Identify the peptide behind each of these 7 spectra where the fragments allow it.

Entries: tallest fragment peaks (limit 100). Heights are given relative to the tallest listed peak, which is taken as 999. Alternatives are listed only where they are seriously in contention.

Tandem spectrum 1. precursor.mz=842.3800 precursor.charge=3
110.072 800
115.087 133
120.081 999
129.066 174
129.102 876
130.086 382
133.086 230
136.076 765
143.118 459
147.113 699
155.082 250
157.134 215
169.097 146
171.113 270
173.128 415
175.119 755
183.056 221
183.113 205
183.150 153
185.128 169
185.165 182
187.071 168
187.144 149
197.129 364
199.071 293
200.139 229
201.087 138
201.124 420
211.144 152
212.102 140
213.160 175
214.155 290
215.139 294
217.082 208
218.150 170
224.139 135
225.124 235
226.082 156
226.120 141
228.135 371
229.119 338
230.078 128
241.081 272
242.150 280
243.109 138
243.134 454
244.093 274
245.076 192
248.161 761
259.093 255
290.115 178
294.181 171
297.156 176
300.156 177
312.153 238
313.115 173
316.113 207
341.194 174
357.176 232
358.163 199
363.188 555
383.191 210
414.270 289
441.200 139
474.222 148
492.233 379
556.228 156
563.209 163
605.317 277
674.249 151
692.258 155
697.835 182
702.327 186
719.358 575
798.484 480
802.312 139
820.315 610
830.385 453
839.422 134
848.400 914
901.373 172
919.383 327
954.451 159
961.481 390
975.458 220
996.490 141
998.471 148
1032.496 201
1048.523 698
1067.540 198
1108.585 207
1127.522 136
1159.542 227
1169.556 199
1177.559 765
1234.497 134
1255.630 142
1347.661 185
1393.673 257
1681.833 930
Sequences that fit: {"AAM(ox)GTDEQVEEGIESIENLEDTK with an M+1 precursor": "99%"}
Fragment matches: y7 = 848.400 | y1-H2O = 129.102 | y10 = 1177.559 | y2 = 248.161 | y1 = 147.113 | y9 = 1048.523 | b8 = 820.315 | y6 = 719.358 | y3 = 363.188 | y7-H2O = 830.385 | y8 = 961.481 | y1-NH3 = 130.086 | y4 = 492.233 | b9 = 919.383 | y5 = 605.317 | int EQV = 357.176 | y10-H2O = 1159.542 | int EEG = 316.113 | int VEE = 358.163 | y6-NH3 = 702.327 | y12 = 1347.661 | b3 = 290.115 | int EGI = 300.156 | b9-H2O = 901.373 | b6 = 563.209 | b7 = 692.258 | b7-H2O = 674.249 | y4-H2O = 474.222 | b3-CH4SO = 226.120 | b8-H2O = 802.312 | b12 = 1234.497 | a2 = 115.087

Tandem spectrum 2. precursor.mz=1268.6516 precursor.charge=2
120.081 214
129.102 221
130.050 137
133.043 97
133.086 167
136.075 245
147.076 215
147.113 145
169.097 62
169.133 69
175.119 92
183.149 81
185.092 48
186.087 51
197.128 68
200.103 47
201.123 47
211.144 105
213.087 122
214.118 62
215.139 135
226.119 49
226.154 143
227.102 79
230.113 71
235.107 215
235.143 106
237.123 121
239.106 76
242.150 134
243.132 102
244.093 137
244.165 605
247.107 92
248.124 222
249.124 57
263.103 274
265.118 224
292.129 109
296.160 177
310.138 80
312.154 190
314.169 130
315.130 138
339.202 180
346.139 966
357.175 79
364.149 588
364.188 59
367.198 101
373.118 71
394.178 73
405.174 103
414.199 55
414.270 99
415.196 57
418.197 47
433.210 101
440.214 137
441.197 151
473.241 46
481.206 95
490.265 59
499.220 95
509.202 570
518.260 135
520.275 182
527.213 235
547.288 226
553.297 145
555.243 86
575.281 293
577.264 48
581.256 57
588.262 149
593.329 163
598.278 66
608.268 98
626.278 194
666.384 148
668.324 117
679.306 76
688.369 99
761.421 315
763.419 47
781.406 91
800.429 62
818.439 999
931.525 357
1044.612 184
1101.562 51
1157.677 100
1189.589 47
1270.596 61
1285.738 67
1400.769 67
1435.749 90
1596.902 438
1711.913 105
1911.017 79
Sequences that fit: {"DFTYVAQDPVDQLLLGP(ox)AYGIPK": "35%"}
Fragment matches: y8 = 818.439 | b3-H2O = 346.139 | y2 = 244.165 | b3 = 364.149 | b4-H2O = 509.202 | y15 = 1596.902 | y9 = 931.525 | y7 = 761.421 | b2 = 263.103 | Imm-Y = 136.075 | b4 = 527.213 | int TY = 265.118 | y1-H2O = 129.102 | a2 = 235.107 | Imm-F = 120.081 | b5 = 626.278 | int DPV = 312.154 | y10 = 1044.612 | int PVDQLL = 666.384 | int PVDQL = 553.297 | y1 = 147.113 | y2-H2O = 226.154 | int AQD = 315.130 | int QDPV = 440.214 | int QD = 244.093 | int P(ox)AYGI = 518.260 | int QL = 242.150 | int DP = 213.087 | int TY-CO = 237.123 | int AYG = 292.129 | y16 = 1711.913 | int IP = 211.144 | int GP(ox)AY = 405.174 | y11 = 1157.677 | y4 = 414.270 | b5-H2O = 608.268 | a4 = 499.220 | int TY-H2O = 247.107 | int IP-CO = 183.149 | y18 = 1911.017 | int DQL = 357.175 | b6-H2O = 679.306 | int PV-CO = 169.133 | int PV = 197.128 | y13 = 1400.769 | y12 = 1285.738 | int TYV = 364.188 | int FT = 249.124 | int VAQD = 414.199 | int P(ox)A = 185.092 | int AQ = 200.103

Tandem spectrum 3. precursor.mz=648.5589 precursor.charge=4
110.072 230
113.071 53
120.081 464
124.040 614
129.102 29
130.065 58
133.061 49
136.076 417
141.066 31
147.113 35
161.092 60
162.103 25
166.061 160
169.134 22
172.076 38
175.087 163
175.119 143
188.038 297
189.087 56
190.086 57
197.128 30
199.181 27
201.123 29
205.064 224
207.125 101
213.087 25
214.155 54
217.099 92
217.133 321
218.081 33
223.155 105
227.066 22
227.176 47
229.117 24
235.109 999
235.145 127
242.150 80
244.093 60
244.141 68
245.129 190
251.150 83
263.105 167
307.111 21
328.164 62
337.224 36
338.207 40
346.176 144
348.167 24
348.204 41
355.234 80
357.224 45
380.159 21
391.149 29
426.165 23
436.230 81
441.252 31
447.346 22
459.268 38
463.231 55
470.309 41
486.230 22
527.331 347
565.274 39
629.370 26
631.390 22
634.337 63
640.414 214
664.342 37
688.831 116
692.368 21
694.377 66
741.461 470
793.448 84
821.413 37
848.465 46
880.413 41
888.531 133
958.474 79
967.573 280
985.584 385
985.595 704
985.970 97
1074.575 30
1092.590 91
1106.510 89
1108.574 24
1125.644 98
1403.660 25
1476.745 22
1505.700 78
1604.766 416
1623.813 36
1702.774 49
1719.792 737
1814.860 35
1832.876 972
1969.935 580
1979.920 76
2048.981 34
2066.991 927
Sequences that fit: {"DFYVPHIDVENRPESEVEAW(kyn)R": "90%"}
Fragment matches: a2 = 235.109 | y15 = 1832.876 | y17 = 2066.991 | y14 = 1719.792 | y16 = 1969.935 | Imm-F = 120.081 | Imm-Y = 136.076 | y13 = 1604.766 | Imm-H = 110.072 | b2 = 263.105 | y1 = 175.119 | y11 2+ = 688.831 | int HI-CO = 223.155 | y9 = 1106.510 | int HI = 251.150 | y3 = 436.230 | y12 = 1505.700 | int EN = 244.093 | int PHID = 463.231 | y14-NH3 = 1702.774 | int PHI = 348.204 | y7 = 880.413 | y4 = 565.274 | y5 = 664.342 | y15-H2O = 1814.860 | y17-H2O = 2048.981 | int VP = 197.128 | int ID-CO = 201.123 | int ID = 229.117 | y2-NH3 = 348.167 | b3 = 426.165 | int VP-CO = 169.134

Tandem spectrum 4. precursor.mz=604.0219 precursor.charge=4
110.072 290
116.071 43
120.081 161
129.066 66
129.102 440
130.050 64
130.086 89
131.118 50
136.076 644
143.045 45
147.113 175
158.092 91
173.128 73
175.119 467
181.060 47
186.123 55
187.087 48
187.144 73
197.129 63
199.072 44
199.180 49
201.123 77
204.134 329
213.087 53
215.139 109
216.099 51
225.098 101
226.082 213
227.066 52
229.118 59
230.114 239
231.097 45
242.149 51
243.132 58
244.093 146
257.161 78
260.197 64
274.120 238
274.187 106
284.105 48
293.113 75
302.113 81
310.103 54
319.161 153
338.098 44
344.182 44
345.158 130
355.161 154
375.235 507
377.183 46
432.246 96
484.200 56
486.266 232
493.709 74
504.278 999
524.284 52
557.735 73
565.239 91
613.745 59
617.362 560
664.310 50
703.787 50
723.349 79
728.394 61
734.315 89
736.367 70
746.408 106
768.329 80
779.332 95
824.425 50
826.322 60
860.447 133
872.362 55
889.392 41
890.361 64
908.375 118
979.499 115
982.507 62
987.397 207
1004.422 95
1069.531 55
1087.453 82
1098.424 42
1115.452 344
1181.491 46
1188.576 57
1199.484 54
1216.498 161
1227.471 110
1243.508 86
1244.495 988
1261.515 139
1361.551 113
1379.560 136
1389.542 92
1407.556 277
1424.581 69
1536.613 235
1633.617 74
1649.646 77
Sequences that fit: {"QN(deam)GVTNHHDQEYENELETVR": "98%"}
Fragment matches: y4 = 504.278 | b11-NH3 = 1244.495 | Imm-Y = 136.076 | y5 = 617.362 | y3 = 375.235 | y1 = 175.119 | b10-NH3 = 1115.452 | Imm-H = 110.072 | b12-NH3 = 1407.556 | y4-H2O = 486.266 | b2-H2O = 226.082 | b9-NH3 = 987.397 | b2 = 244.093 | b11 = 1261.515 | y7 = 860.447 | int EL-CO = 215.139 | y6 = 746.408 | y2 = 274.187 | b9 = 1004.422 | y1-NH3 = 158.092 | b7-H2O = 734.315 | b11-H2O = 1243.508 | y2-NH3 = 257.161 | int VT = 201.123 | b14-H2O = 1649.646 | int EY = 293.113 | b9-H2O 2+ = 493.709 | b10-H2O 2+ = 557.735 | int VT-CO = 173.128 | b12 = 1424.581 | y6-H2O = 728.394 | int EL = 243.132 | b5-NH3 = 484.200 | b8-NH3 = 872.362 | int ET-H2O = 213.087 | b2-NH3 = 227.066 | a2 = 216.099 | b12-H2O 2+ = 703.787 | int ET = 231.097 | int LET = 344.182 | b8 = 889.392

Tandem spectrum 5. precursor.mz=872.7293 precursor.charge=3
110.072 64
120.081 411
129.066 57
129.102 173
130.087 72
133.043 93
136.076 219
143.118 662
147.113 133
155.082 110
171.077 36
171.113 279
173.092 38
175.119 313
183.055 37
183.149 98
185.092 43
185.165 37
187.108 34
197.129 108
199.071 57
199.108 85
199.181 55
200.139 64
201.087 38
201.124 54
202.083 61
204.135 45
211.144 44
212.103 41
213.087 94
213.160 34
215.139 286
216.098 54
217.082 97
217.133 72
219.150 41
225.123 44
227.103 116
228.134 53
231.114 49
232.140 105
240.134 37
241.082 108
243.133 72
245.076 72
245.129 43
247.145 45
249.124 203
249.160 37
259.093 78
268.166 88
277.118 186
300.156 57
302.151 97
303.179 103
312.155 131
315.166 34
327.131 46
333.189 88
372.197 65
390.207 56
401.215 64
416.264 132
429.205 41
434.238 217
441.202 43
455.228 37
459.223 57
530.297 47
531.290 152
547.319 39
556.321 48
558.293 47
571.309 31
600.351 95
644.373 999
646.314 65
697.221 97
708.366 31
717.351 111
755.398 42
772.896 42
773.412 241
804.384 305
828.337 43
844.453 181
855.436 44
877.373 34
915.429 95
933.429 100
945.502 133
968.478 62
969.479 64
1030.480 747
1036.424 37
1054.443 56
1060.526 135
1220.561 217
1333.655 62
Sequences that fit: {"GIEEEDVSPGFVLC(cam)DTAEPITTGR + an aluminium ion in place of three protons (+23.958 Da) (site open)": "90%"}
Fragment matches: y6 = 644.373 | a2 = 143.118 | Imm-F = 120.081 | y1 = 175.119 | b2 = 171.113 | y7 = 773.412 | y4 = 434.238 | y11 = 1220.561 | y8 = 844.453 | y10 = 1060.526 | y9 = 945.502 | y2 = 232.140 | b6 = 697.221 | int PGF = 302.151 | Imm-C(cam) = 133.043 | y3 = 333.189 | y12 = 1333.655 | b3 = 300.156 | y5-NH3 = 530.297 | y7-H2O = 755.398 | b4 = 429.205 | y5 = 547.319

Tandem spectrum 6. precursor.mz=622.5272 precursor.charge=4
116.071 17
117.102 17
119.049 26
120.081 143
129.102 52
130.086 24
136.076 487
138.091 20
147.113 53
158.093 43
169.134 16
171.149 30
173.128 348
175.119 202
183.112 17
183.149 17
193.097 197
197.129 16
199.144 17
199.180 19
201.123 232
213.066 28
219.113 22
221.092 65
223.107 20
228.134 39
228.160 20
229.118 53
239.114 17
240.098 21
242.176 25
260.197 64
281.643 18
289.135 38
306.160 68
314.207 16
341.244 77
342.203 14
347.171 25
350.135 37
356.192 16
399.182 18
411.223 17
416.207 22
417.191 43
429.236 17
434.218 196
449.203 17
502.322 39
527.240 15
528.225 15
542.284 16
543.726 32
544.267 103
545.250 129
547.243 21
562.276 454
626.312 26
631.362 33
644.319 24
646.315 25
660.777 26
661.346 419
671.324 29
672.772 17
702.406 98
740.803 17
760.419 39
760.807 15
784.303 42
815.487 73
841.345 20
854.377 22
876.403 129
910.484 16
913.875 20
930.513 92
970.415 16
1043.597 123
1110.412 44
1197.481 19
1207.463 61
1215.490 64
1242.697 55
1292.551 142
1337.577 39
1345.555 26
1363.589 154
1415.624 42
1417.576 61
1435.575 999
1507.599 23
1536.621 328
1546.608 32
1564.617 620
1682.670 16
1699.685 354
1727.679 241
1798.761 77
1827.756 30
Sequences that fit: {"GYEVVYMTEPIDEYVVQQMR and a calcium ion in place of two protons (+37.947 Da), position not fixed by the fragments": "90%"}
Fragment matches: b12 = 1435.575 | b13 = 1564.617 | Imm-Y = 136.076 | y4 = 562.276 | y5 = 661.346 | a14 = 1699.685 | a13 = 1536.621 | b14 = 1727.679 | int EV-CO = 201.123 | y1 = 175.119 | a2 = 193.097 | y3 = 434.218 | y4-NH3 = 545.250 | y4-H2O = 544.267 | y2 = 306.160 | b2 = 221.092 | b12-H2O = 1417.576 | b10 = 1207.463 | int EV = 229.118 | b9 = 1110.412 | y1-NH3 = 158.093 | y3-NH3 = 417.191 | int VQ = 228.134 | y6 = 760.419 | y2-NH3 = 289.135 | b3 = 350.135 | b13-H2O = 1546.608 | int VV-CO = 171.149 | y5-NH3 = 644.319 | y3-H2O = 416.207 | y4 2+ = 281.643 | b4 = 449.203 | int VV = 199.144 | y15 2+ = 970.415 | int VQQ = 356.192

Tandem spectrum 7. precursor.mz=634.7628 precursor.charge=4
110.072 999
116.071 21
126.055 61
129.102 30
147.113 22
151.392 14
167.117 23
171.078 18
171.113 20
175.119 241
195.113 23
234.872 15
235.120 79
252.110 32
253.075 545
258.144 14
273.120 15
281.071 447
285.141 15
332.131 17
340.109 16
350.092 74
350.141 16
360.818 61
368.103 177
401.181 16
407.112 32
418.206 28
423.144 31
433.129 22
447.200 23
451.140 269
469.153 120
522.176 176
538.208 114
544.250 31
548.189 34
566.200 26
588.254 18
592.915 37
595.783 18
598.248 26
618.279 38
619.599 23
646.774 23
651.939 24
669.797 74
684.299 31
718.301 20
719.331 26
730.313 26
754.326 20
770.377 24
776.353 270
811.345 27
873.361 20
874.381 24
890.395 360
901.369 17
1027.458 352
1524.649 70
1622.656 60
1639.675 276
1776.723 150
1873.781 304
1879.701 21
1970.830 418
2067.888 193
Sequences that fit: {"C(pyrocam)HSTPPPHDADSSHHNGTAEQDR": "75%"}
Fragment matches: Imm-H = 110.072 | a2 = 253.075 | b2 = 281.071 | y18 = 1970.830 | y8 = 890.395 | y9 = 1027.458 | y17 = 1873.781 | y15 = 1639.675 | y7 = 776.353 | b4-H2O = 451.140 | y1 = 175.119 | y19 = 2067.888 | b3 = 368.103 | y16 = 1776.723 | b4 = 469.153 | a5 = 538.208 | int PH = 235.120 | y12 2+ = 669.797 | b3-H2O = 350.092 | y14 = 1524.649 | y15-NH3 = 1622.656 | y5 = 618.279 | y16 3+ = 592.915 | b5-H2O = 548.189 | int HN = 252.110 | int PPPHD = 544.250 | y3 = 418.206 | y15-H2O 2+ = 811.345 | b5 = 566.200 | y6 = 719.331 | int PPHD = 447.200 | int PP-CO = 167.117 | int PP = 195.113 | y13-H2O 2+ = 718.301 | y8-NH3 = 873.361 | b6 2+ = 332.131 | a3 = 340.109 | y3-NH3 = 401.181 | y2-NH3 = 273.120

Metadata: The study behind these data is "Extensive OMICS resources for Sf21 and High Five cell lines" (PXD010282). The study covers Spodoptera frugiperda and Trichoplusia ni. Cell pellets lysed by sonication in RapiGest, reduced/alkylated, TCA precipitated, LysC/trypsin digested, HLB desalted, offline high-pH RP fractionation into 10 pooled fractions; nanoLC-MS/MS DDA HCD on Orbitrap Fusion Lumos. Enzyme used for proteolysis: trypsin. Processing: isotope clusters collapsed and converted to charge 1; other peaks left as measured.